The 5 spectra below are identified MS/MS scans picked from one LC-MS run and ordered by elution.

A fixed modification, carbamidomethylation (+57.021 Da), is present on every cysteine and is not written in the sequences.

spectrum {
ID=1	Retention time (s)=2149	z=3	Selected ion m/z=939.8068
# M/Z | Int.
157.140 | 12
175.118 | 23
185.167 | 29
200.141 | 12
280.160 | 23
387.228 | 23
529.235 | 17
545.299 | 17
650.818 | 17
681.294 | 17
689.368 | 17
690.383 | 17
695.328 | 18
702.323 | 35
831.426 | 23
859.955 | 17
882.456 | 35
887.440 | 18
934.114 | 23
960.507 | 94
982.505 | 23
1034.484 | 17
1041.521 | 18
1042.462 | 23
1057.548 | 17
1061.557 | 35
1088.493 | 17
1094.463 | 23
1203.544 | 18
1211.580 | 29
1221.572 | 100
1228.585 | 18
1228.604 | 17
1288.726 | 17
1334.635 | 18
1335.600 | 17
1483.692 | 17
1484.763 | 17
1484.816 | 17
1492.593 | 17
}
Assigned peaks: 175.118 is y1; 689.368 is y5; 960.507 is y8; 1061.557 is y9; 1221.572 is y10; 1334.635 is y11; 1228.604 is b12; 1203.544 is y10-H2O; 1211.580 is b12-NH3; 934.114 is precursor-NH3+++
Suggested sequence: IAKDTHGYVGADLAALCTEAALQCIR - 0.90
Matched intensity: 39%
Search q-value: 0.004
Precursor neutral mass: 2816.399 Da

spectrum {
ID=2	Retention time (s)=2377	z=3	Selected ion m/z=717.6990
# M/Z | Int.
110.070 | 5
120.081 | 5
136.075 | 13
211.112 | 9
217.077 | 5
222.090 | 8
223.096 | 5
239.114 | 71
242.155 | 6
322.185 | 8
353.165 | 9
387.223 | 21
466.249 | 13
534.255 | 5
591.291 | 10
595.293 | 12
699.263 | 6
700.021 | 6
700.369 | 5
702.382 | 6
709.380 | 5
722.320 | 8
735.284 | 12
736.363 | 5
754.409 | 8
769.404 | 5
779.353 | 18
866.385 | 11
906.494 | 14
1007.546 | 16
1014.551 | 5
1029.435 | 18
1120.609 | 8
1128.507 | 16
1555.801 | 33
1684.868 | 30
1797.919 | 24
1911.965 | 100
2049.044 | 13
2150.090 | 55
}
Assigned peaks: 322.185 is y2; 591.291 is y5; 722.320 is y6; 779.353 is y7; 866.385 is y8; 1029.435 is y9; 1128.507 is y10; 754.409 is b7; 906.494 is b9-H2O; 120.081 is imm F; 136.075 is imm Y
Suggested sequence: IQSLTPNIGVVYSGMGPDFR - 0.90
Matched intensity: 20%
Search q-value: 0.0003
Protein's organism: Cucumis melo
Precursor neutral mass: 2150.075 Da

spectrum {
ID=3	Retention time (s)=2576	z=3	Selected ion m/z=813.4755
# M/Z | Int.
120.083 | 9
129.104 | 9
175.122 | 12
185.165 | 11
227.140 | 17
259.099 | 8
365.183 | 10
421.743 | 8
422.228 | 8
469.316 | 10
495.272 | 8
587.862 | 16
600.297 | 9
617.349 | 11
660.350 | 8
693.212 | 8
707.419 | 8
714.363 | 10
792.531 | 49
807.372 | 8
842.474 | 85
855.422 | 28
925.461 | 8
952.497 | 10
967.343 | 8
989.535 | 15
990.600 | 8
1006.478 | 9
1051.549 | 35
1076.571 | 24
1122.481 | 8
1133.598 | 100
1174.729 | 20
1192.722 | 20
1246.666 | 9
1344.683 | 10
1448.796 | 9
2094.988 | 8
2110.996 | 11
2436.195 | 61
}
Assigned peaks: 175.122 is y1; 842.474 is y7; 421.743 is y7++; 989.535 is y8; 495.272 is y8++; 1076.571 is y9; 1133.598 is y10; 1246.666 is y11; 1448.796 is y13; 469.316 is b4; 792.531 is b7; 1192.722 is b11; 1174.729 is b11-H2O; 587.862 is b11-H2O++; 120.083 is imm F
Suggested sequence: KLNLPILPTTTIGSFPQTVELR - 0.90
Matched intensity: 55%
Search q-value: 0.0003
Protein's organism: Cucumis melo
Precursor neutral mass: 2437.405 Da

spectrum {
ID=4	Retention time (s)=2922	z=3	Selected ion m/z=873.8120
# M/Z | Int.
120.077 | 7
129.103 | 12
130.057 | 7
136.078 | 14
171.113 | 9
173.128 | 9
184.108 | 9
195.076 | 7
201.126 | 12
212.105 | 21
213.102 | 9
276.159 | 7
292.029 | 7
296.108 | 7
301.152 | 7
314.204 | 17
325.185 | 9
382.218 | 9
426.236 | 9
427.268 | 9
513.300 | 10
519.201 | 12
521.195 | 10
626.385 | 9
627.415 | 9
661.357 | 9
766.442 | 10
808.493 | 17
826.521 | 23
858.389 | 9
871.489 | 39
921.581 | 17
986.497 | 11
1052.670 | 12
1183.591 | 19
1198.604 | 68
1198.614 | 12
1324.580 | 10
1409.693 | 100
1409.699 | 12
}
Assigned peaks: 661.357 is y6; 871.489 is y8; 986.497 is y9; 1198.604 is y11; 1409.693 is y13; 201.126 is b2; 314.204 is b3; 627.415 is b6; 1052.670 is b10; 129.103 is y1-H2O; 427.268 is y4-H2O; 808.493 is b8-H2O; 921.581 is b9-H2O; 173.128 is a2; 184.108 is internal PN-CO; 212.105 is internal PN
Suggested sequence: TVLLSIQALLSAPNPDDPLSENIAK - 0.90
Matched intensity: 60%
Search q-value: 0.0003
Precursor neutral mass: 2618.414 Da

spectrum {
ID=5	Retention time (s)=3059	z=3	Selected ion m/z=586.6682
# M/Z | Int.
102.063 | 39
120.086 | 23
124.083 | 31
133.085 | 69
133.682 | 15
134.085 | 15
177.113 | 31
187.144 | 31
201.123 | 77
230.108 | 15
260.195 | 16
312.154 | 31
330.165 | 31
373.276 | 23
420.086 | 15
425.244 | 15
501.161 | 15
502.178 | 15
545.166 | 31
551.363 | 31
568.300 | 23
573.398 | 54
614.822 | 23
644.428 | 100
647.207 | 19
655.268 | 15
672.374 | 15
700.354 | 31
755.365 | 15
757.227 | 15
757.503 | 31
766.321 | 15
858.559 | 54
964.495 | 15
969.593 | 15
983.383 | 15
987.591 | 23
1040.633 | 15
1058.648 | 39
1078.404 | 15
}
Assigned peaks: 260.195 is y2; 373.276 is y3; 187.144 is y3++; 573.398 is y5; 644.428 is y6; 757.503 is y7; 858.559 is y8; 987.591 is y9; 1058.648 is y10; 330.165 is b3; 700.354 is b6; 969.593 is y9-H2O; 1040.633 is y10-H2O; 312.154 is b3-H2O; 425.244 is b4-H2O; 201.123 is a2
Suggested sequence: DLTLQEAETIALSILK - 0.99
Matched intensity: 52%
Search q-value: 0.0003
Protein's organism: Cucumis melo
Precursor neutral mass: 1756.983 Da

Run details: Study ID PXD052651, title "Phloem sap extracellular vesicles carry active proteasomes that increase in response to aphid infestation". The sample was obtained from Cucumis melo var. momordica. Phloem sap EVs purified, processed by automated SP3 on carboxylate magnetic beads, trypsin digested; nanoLC C18 60 min gradient on TripleTOF 6600plus, data-dependent acquisition. Protease used: trypsin. Which instrument? TripleTOF 5600.